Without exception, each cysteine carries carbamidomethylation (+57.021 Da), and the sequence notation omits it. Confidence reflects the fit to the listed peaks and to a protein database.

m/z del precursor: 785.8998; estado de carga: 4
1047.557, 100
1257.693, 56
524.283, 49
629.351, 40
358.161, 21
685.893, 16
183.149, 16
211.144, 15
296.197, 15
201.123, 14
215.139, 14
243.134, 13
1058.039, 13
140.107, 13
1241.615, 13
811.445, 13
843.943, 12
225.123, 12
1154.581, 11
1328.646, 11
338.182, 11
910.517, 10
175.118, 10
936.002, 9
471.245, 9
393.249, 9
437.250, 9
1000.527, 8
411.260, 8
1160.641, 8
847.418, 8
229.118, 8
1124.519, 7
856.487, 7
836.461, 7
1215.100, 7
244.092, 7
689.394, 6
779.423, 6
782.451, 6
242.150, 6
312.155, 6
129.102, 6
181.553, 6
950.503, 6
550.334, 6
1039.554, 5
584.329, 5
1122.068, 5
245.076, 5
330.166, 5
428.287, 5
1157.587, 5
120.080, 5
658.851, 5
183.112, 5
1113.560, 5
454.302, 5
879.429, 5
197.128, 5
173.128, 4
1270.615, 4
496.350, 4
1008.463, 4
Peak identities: 129.10 = y1-H2O | 201.12 = y2-NH3 | 215.14 = a2 | 225.12 = b2-H2O | 242.15 = internal GLA | 243.13 = b2 | 330.17 = a3 | 338.18 = internal HLS | 358.16 = b3 | 471.25 = b4 | 584.33 = b5 | 658.85 = y12²⁺ | 779.42 = y14²⁺ | 782.45 = y8 | 843.94 = y15²⁺ | 936.00 = y16²⁺ | 1000.53 = y17²⁺ | 1058.04 = y18²⁺ | 1113.56 = y19-NH3²⁺ | 1122.07 = y19²⁺ | 1124.52 = b10-NH3 | 1157.59 = y20²⁺ | 1215.10 = y21²⁺ | 1270.62 = y22-NH3²⁺
Likeliest peptide: LEDLLQDAQDEK[+56.0262]EQLNEYKGHLSGLAK
Reliability: fairly confident, 90%
Calculated monoisotopic mass: 3139.5673 Da
Matched intensity: 28%
Cleavages seen: 14 of 26
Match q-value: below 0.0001
Protein's organism: Homo sapiens
Stretches of unproven order: L1-E2, Q14-L15, N16-K19, G20-K27

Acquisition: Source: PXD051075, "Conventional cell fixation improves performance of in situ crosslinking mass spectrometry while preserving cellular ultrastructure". Species in the dataset: Escherichia coli and Homo sapiens. Conditions of this sample: strain: A549; material: cells; treatment: 4% formaldehyde fixation; dose: 1 mM labeling reagent; time: 30 min labeling; medium: Ham's F-12K with 10% FBS. Protease used: trypsin. MS2 spectra: HCD, acquired on Orbitrap Eclipse.